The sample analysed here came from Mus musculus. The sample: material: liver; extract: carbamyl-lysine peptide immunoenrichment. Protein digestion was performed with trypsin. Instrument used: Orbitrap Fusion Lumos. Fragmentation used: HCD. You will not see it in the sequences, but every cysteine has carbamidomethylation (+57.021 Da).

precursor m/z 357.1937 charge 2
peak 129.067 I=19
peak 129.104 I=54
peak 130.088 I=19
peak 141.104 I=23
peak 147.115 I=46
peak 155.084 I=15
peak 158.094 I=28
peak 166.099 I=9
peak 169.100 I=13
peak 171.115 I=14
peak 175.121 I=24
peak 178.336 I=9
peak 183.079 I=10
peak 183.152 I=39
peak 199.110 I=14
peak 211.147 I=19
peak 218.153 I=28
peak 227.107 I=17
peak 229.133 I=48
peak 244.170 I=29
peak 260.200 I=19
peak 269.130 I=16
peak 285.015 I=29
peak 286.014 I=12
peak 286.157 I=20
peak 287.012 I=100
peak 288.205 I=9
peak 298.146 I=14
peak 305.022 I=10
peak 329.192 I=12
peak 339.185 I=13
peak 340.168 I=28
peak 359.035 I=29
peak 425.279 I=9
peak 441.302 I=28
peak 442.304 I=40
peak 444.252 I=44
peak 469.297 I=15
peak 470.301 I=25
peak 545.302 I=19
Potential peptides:
1) PAPETAK | very weak, 35%
2) APTPEAK | very weak, 25%
Measured neutral mass: 712.373 Da
Marked peaks (best match): y1-H2O = 129.104; y1-NH3 = 130.088; a2 = 141.104; y1 = 147.115; b2 = 169.100; y2 = 218.153; y5 = 545.302